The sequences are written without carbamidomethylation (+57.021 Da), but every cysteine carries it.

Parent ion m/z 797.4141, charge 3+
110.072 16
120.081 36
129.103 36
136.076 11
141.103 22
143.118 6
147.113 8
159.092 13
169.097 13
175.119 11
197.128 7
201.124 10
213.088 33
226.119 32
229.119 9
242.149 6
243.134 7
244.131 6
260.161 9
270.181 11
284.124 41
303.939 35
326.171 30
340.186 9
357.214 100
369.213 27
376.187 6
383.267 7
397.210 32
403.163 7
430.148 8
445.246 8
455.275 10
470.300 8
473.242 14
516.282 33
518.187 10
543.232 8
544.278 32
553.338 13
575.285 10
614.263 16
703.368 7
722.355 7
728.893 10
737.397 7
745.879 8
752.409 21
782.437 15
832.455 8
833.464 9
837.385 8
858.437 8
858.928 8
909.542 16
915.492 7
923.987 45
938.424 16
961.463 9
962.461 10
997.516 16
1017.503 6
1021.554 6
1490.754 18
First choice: APDLFPSDFKFDTPVDKLPQL, highly likely
Backbone bonds with an ion: 8 of 20 | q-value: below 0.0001 | Source protein: Transcription initiation factor IIB (Gtf2b, P62915) | Position in protein: 296-316 | Taxon: Mus musculus | Precursor neutral mass: 2389.220 Da
Ions assigned:
110.072 16 ?
120.081 36 Imm-F
129.103 36 ?
136.076 11 ?
141.103 22 a2
143.118 6 ?
147.113 8 ?
159.092 13 ?
169.097 13 b2
175.119 11 ?
197.128 7 ?
201.124 10 ?
213.088 33 ?
226.119 32 ?
229.119 9 ?
242.149 6 y2-H2O
243.134 7 y2-NH3
244.131 6 ?
260.161 9 y2
270.181 11 ?
284.124 41 b3
303.939 35 ?
326.171 30 int(PDL)
340.186 9 y3-NH3
357.214 100 y3
369.213 27 a4
376.187 6 int(DLF)
383.267 7 ?
397.210 32 b4
403.163 7 ?
430.148 8 ?
445.246 8 int(LFPS)
455.275 10 y8 2+
470.300 8 y4
473.242 14 int(PDLF)
516.282 33 a5
518.187 10 ?
543.232 8 ?
544.278 32 b5
553.338 13 int(PVDKL)
575.285 10 int(PSDFK)
614.263 16 ?
703.368 7 ?
722.355 7 int(PSDFKF)
728.893 10 ?
737.397 7 ?
745.879 8 ?
752.409 21 ?
782.437 15 ?
832.455 8 ?
833.464 9 ?
837.385 8 ?
858.437 8 ?
858.928 8 ?
909.542 16 y8
915.492 7 ?
923.987 45 y16 2+
938.424 16 ?
961.463 9 ?
962.461 10 ?
997.516 16 y17 2+
1017.503 6 ?
1021.554 6 ?
1490.754 18 ?

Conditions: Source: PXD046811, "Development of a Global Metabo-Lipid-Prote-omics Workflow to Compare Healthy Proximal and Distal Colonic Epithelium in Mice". Organism(s): Mus musculus. Sample details: genotype: wild type; health: healthy. Proteolysis was carried out with trypsin. Acquisition: HCD on Q Exactive HF-X.